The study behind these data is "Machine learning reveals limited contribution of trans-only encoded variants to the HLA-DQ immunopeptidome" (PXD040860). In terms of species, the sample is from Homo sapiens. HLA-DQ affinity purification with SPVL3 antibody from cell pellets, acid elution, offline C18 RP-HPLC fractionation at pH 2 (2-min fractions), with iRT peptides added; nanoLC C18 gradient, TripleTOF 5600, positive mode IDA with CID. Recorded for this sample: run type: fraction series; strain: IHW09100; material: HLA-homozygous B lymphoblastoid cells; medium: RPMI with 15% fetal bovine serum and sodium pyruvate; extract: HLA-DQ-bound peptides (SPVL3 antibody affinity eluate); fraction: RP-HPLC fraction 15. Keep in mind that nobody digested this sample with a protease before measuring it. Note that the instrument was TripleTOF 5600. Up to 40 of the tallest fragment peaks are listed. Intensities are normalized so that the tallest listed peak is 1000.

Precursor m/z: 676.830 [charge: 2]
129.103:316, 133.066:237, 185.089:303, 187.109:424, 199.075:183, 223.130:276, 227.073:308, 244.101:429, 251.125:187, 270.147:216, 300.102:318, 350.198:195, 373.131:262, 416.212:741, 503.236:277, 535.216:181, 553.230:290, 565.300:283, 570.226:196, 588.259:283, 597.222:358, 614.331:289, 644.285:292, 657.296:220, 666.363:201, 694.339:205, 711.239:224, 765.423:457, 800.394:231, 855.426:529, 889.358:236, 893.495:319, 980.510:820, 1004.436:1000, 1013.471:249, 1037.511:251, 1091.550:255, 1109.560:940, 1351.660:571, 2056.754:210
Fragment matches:
b2-NH3: 227.073
b2: 244.101
internal PAT: 270.147
b3: 373.131
y4: 416.212
b6-H2O: 570.226
y6: 666.363
y7: 765.423
b8: 800.394
y9: 893.495
y10: 980.510
y11-H2O: 1091.550
y11: 1109.560
Proposed peptide: DQESGAVIHPATQ [0.99]
Modifications: none
Share of listed intensity explained: 39%
Taxon: Homo sapiens